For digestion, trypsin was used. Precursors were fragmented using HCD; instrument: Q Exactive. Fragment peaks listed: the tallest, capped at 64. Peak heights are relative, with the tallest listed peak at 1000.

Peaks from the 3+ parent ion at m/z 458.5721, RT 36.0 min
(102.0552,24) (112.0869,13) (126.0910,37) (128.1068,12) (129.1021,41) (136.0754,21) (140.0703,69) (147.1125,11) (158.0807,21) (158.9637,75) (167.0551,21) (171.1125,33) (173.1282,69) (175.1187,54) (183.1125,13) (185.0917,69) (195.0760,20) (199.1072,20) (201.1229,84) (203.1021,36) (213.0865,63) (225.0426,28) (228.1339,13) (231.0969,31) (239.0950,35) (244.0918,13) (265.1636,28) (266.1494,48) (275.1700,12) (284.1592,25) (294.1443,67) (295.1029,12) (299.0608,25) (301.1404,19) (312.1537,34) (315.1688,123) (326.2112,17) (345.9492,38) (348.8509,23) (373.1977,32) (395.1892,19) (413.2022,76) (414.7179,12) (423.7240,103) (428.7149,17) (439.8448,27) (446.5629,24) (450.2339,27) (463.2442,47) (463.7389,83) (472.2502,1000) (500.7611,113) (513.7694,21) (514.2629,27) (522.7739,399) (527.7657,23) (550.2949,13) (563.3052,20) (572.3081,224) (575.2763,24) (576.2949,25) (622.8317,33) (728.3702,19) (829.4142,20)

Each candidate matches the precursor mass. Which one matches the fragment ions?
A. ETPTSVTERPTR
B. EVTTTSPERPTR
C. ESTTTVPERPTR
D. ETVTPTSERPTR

It's D: ETVTPTSERPTR. Matched fragment ions of the b and y series: 5 for A, 5 for B, 3 for C and 9 for D.

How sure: almost certain
Identified fragments: [(102.0552, "a1"), (112.0869, "immonium R-NH3"), (171.1125, "TP-CO internal"), (173.1282, "TV-CO internal"), (175.1187, "y1"), (183.1125, "TV-H2O internal"), (199.1072, "TP internal"), (201.1229, "TV internal"), (203.1021, "a2"), (213.0865, "b2-H2O"), (231.0969, "b2"), (265.1636, "y4(2+)"), (312.1537, "b3-H2O"), (348.8509, "y9(3+)"), (373.1977, "y6(2+)"), (413.2022, "b4-H2O"), (414.7179, "y7-H2O(2+)"), (423.7240, "y7(2+)"), (463.2442, "y8-H2O(2+)"), (463.7389, "y8-NH3(2+)"), (472.2502, "y8(2+)"), (513.7694, "y9-H2O(2+)"), (514.2629, "y9-NH3(2+)"), (522.7739, "y9(2+)"), (563.3052, "y10-H2O(2+)"), (572.3081, "y10(2+)"), (622.8317, "y11(2+)"), (728.3702, "y6-NH3"), (829.4142, "y7-NH3")]